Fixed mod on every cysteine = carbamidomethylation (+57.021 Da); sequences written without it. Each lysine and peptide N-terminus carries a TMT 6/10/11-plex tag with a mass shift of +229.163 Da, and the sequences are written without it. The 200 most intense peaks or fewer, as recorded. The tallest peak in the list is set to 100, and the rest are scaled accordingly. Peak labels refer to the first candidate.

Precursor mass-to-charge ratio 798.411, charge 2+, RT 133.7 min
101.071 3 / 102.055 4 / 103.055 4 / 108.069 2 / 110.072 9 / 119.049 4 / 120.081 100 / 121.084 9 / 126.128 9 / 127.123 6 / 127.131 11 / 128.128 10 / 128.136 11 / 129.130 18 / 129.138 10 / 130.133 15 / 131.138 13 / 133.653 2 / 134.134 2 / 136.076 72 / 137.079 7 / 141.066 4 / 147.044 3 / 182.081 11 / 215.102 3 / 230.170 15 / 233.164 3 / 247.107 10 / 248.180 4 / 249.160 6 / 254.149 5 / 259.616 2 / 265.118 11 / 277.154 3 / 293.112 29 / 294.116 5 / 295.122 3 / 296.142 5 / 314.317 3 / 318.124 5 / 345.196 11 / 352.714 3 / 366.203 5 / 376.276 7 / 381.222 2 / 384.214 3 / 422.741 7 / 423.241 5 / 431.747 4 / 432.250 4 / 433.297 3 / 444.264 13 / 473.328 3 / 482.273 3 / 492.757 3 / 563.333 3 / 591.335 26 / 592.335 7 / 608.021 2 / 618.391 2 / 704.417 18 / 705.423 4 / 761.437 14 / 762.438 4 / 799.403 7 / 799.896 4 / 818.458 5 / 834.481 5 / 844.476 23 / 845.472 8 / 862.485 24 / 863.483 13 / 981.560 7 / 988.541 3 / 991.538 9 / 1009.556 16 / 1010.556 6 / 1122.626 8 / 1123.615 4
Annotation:
102.055 immonium E
120.081 immonium F
121.084 immonium F isotope
126.128 tag reporter
127.123 tag reporter
127.131 tag reporter
128.128 tag reporter
128.136 tag reporter
129.130 tag reporter
129.138 tag reporter
130.133 tag reporter
131.138 tag reporter
136.076 immonium Y
137.079 immonium Y isotope
182.081 y1
230.170 whole tag
249.160 LY-CO internal
277.154 LY internal
293.112 y2-H2O
294.116 y2-H2O isotope
295.122 y2-H2O 2nd isotope
345.196 b1
444.264 b2
563.333 a3
591.335 b3
592.335 b3 isotope
704.417 b4
705.423 b4 isotope
761.437 b5
762.438 b5 isotope
844.476 b6-H2O
862.485 b6
863.483 b6 isotope
981.560 a7
991.538 b7-H2O
1009.556 b7
1010.556 b7 isotope
Possible identities:
1. DVFLGTFLYEY - very high
Modifications: only the fixed ones
Explained intensity: 75%
Bonds covered: 8 of 10
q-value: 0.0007

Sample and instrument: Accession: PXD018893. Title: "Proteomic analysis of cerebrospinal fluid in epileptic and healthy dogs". The analysed material came from Canis lupus familiaris. The sample: material: cerebrospinal fluid. The peptides result from digestion with trypsin. Spectra were acquired on Q Exactive Plus.